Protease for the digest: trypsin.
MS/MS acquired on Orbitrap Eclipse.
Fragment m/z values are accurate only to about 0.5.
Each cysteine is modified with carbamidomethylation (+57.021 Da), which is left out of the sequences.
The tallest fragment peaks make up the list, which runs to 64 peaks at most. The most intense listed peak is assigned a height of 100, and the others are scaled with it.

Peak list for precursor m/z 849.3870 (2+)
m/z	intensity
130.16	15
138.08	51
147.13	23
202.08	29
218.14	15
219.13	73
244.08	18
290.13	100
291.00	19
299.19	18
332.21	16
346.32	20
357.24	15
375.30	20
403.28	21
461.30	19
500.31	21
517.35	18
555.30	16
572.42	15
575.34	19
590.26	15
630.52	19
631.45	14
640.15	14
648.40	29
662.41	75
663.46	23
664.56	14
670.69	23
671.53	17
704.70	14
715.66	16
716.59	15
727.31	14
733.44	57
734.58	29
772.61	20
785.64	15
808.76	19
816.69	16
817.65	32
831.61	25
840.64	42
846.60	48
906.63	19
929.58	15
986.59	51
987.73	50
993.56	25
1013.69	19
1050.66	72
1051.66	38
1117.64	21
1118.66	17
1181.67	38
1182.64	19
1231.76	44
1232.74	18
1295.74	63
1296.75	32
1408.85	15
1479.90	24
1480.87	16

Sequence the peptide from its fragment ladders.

The 2+ precursor at m/z 849.3870 corresponds to a neutral mass of 1696.759 Da.

y series, read from the C-terminus, starting from water plus a proton (19.018):
y1 147.13: +128.11 = K/Q
y2 218.14: +71.01 = A
y3 346.32: +128.18 = K/Q
y4 461.30: +114.98 = D
y5 575.34: +114.04 = N
y6 662.41: +87.07 = S
y7 733.44: +71.03 = A
y8 846.60: +113.16 = L/I
y9 993.56: +146.96 = perhaps F, or M(+15.99)
y10 1050.66: +57.10 = G
y11 1181.67: +131.01 = M
y12 1295.74: +114.07 = N
y13 1408.85: +113.11 = L/I
y14 1479.90: +71.05 = A
Remainder from the last y ion to MH+: 217.87 = perhaps A + F, or A + M(+15.99), or M + S (order unknown)

The b series goes from the N-terminus, and its starting value is a proton (1.007):
b2 219.13: +218.12 = perhaps A + F, or A + M(+15.99), or M + S (order unknown)
b3 290.13: +71.00 = A
b4 403.28: +113.15 = L/I
b5 517.35: +114.07 = N
b6 648.40: +131.05 = M

Together the steps give {218.12}ALNMG{146.96}LASND(K/Q)A(K/Q), with each open stretch written as its mass. Mass does not tell L from I, so L stands for either.

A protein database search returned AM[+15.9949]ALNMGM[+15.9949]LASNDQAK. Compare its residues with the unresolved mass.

Gap 218.12 -> AM[+15.9949] (218.073)
Gap 146.96 -> M[+15.9949] (147.035)
Total: 1696.758 Da calculated, 1696.759 Da from the precursor.

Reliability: high, 99%
Interpreted peaks:
y(1)	147.13
y(2)	218.14
y(3)	346.32
y(4)	461.30
y(5)	575.34
y(6)	662.41
y(7)	733.44
y(8)	846.60
y(9)	993.56
y(10)	1050.66
y(11)	1181.67
y(12)	1295.74
y(13)	1408.85
y(14)	1479.90
b(2)	219.13
b(3)	290.13
b(4)	403.28
b(5)	517.35
b(6)	648.40
y(1)-NH3	130.16
b(5)-NH3	500.31
b(6)-H2O	630.52
a(4)	375.30
prec-H2O++	840.64
y(6) isotope	663.46
y(7) isotope	734.58
y(10) isotope	1051.66
y(11) isotope	1182.64
y(12) isotope	1296.75